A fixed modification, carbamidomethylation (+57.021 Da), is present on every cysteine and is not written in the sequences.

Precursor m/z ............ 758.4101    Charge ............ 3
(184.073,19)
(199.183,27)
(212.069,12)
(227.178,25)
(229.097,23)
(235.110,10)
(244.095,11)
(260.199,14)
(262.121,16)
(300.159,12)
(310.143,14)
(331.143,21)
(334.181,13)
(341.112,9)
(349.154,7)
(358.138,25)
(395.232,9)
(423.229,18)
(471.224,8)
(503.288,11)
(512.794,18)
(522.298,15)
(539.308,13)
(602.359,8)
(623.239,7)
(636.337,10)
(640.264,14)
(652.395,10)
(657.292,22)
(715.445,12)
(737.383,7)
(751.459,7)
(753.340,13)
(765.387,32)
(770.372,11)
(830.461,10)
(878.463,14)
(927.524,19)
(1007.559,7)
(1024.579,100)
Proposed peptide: no reliable match

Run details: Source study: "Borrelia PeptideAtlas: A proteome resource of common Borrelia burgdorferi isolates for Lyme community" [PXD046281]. Taxonomy: Borreliella burgdorferi. Sample conditions: strain: B31; time: stationary phase; method: Q Exactive.